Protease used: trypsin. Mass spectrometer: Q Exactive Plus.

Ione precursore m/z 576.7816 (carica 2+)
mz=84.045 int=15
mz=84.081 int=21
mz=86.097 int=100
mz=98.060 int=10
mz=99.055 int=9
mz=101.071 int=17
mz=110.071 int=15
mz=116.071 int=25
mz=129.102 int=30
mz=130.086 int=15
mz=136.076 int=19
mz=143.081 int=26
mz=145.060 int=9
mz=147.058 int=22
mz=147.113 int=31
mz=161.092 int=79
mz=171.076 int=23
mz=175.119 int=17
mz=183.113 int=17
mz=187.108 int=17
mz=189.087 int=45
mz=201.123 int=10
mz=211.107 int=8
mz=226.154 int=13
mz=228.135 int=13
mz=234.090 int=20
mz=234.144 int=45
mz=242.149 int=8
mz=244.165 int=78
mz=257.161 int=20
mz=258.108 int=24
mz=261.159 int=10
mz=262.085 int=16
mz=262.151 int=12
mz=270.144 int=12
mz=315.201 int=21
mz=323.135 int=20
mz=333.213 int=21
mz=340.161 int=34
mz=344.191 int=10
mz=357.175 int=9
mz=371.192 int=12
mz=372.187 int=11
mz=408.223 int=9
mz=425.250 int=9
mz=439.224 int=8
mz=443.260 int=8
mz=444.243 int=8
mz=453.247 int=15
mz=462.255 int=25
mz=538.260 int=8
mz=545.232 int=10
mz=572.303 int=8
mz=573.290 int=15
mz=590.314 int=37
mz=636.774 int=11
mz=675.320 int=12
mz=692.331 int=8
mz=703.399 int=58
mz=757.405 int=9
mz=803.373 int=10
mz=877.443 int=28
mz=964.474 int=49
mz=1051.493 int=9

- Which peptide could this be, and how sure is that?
  #1 TSSC(+71.04)LQEVSK | very likely, 90%

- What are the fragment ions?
  147.113,y1
234.144,y2
333.213,y3
462.255,y4
590.314,y5
703.399,y6
877.443,y7
439.224,y7²⁺
964.474,y8
189.087,b2
129.102,y1-H2O
130.086,y1-NH3
315.201,y3-H2O
444.243,y4-H2O
572.303,y5-H2O
573.290,y5-NH3
171.076,b2-H2O
258.108,b3-H2O
161.092,a2
187.108,int. VS
234.090,int. SC(+71.04)-CO
242.149,int. LQ
262.085,int. SC(+71.04)
357.175,int. QEV
371.192,int. LQE
84.045,E-H2O immonium
84.081,K-NH3 immonium
86.097,L/I immonium
101.071,Q immonium

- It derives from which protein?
  Deoxynucleoside triphosphate triphosphohydrolase SAMHD1 (Samhd1, Q60710), residues 642 to 651.

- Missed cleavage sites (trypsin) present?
  Zero.

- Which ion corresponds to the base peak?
  The ion at m/z 86.097 is L/I immonium, corresponding to the immonium ion of leucine or isoleucine.

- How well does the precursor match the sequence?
  m/z calculated: 576.7819. Resulting error: -0.5 ppm.